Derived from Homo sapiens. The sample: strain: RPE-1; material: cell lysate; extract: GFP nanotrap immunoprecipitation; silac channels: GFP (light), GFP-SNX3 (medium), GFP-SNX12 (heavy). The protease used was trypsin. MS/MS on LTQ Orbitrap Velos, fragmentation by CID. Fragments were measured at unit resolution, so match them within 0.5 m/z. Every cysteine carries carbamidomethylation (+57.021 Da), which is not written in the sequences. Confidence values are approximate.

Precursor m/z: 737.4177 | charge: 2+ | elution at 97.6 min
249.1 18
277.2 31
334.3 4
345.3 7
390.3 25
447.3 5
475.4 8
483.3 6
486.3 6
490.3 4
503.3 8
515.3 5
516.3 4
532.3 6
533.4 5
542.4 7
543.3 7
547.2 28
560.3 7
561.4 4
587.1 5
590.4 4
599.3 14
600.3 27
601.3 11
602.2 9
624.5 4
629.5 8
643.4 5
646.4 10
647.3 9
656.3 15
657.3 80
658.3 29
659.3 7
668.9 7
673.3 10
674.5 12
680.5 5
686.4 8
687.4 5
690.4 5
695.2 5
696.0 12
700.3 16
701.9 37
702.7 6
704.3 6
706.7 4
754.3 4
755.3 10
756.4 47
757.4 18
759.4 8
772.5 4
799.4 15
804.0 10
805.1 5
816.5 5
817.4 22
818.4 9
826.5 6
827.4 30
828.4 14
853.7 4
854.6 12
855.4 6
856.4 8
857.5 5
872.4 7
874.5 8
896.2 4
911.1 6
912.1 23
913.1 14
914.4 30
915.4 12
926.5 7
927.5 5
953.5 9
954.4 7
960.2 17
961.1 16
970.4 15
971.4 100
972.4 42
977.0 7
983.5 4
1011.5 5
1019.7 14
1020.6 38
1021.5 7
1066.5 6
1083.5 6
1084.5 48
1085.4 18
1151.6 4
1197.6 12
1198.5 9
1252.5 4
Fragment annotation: 249.1 -> a2; 277.2 -> b2; 390.3 -> b3; 503.3 -> b4; 532.3 -> a5; 542.4 -> b5-H2O; 560.3 -> b5; 599.3 -> y13++; 600.3 -> y6; 601.3 -> y6 M+1; 629.5 -> b6-H2O; 647.3 -> b6; 657.3 -> y7; 658.3 -> y7 M+1; 690.4 -> a7; 700.3 -> b7-H2O; 756.4 -> y8; 757.4 -> y8 M+1; 799.4 -> b8-H2O; 817.4 -> b8; 818.4 -> b8 M+1; 827.4 -> y9; 828.4 -> y9 M+1; 856.4 -> b9-H2O; 857.5 -> b9-H2O M+1; 874.5 -> b9; 914.4 -> y10; 915.4 -> y10 M+1; 953.5 -> y11-H2O; 970.4 -> b11-H2O; 971.4 -> y11; 972.4 -> y11 M+1; 1066.5 -> y12-H2O; 1084.5 -> y12; 1085.4 -> y12 M+1; 1151.6 -> b12; 1197.6 -> y13; 1198.5 -> y13 M+1; 1252.5 -> b13
Putative peptide: YLILGSAVGGGYTAK[Label:2H(4)]
Confidence: 99%
Not ruled out: none in contention
Modifications: a SILAC label on K15 | Chemical formula: C68H104[2H]4N16O20 | Monoisotopic mass: 1472.8177 Da | Mass error: +2.1 ppm | Matched intensity: 60% | Source protein: Dynamin-like GTPase OPA1, mitochondrial (OPA1, O60313) | Organism: Homo sapiens | Measured neutral mass: 1472.821 Da